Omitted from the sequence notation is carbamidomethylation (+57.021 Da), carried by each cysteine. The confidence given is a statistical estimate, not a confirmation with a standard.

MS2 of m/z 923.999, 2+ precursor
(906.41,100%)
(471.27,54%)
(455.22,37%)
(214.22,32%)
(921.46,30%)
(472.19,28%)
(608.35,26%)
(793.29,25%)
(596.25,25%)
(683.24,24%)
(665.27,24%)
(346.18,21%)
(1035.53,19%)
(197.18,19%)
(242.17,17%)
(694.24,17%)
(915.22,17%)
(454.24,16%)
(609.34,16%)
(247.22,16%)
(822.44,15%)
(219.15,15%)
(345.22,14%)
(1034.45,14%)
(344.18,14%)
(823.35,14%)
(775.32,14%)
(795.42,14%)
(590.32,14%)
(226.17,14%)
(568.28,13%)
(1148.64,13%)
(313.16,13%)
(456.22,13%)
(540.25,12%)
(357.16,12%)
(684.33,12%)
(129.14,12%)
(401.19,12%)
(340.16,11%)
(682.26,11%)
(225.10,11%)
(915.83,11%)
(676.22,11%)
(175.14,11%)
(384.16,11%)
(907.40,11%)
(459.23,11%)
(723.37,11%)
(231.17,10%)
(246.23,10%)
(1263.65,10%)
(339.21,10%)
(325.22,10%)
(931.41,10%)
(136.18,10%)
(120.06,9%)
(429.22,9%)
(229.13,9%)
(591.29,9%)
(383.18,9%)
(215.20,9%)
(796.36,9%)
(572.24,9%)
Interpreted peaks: 246.23 (y2 +VK) | 471.27 (y4 +PQ) | 608.35 (y5 +H) | 723.37 (y6 +D) | 822.44 (y7 +V) | 921.46 (y8 +V) | 1034.45 (y9 +I) | 242.17 (b2 +QL) | 357.16 (b3 +D) | 472.19 (b4 +D) | 129.14 (y1-H2O) | 229.13 (y2-NH3) | 590.32 (y5-H2O) | 225.10 (b2-NH3) | 339.21 (b3-H2O) | 340.16 (b3-NH3) | 455.22 (b4-NH3) | 568.28 (b5-NH3) | 682.26 (b6-H2O) | 683.24 (b6-NH3) | 795.42 (b7-H2O) | 214.22 (a2) | 454.24 (y4-NH3 or b4-H2O) | 915.22 (precursor-H2O^2+) | 456.22 (b4-NH3 isotope) | 684.33 (b6-NH3 isotope)
Best hit: QLDDLDLIVVDHPQVK (99%)
Elemental formula: C82H135N21O27
Monoisotopic mass: 1845.9836 Da
Bonds covered: 10 of 15
Precursor neutral mass: 1845.983 Da

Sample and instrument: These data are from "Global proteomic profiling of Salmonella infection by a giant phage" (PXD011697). The sample originates from Salmonella phage SPN3US. Conditions of this sample: material: cells; medium: M9CA medium with glucose. Proteolytic enzyme: trypsin. The mass spectrometer used for acquisition was Orbitrap Fusion Lumos. The fragment scans are low resolution (about ±0.5 m/z).